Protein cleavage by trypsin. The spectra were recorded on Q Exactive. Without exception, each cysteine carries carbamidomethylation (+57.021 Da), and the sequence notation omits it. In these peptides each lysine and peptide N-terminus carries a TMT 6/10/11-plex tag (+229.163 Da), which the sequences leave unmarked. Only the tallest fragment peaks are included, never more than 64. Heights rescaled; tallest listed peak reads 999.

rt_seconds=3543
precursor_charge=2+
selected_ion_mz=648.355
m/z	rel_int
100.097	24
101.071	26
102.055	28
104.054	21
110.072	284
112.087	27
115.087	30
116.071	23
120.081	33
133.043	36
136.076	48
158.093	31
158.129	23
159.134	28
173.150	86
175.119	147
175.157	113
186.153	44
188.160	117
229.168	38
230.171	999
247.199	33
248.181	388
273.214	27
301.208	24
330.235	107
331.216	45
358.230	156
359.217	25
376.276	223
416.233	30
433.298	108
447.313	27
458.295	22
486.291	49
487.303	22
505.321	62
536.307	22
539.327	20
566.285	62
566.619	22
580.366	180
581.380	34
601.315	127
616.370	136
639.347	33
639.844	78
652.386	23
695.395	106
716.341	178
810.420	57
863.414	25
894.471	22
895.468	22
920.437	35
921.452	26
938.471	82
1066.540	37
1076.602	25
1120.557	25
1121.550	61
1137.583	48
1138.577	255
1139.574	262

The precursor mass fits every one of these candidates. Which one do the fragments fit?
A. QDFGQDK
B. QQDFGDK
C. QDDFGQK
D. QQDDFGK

QQDDFGK, candidate D.

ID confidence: 99%
Peak annotations: 101.071 is immonium Q; 120.081 is immonium F; 230.171 is intact tag; 330.235 is a(1); 358.230 is b(1); 376.276 is y(1); 433.298 is y(2); 458.295 is a(2); 486.291 is b(2); 580.366 is y(3); 601.315 is b(3); 639.347 is precursor-H2O(2+); 639.844 is precursor-NH3(2+); 695.395 is y(4); 716.341 is b(4); 810.420 is y(5); 863.414 is b(5); 920.437 is b(6); 921.452 is y(6)-NH3; 938.471 is y(6)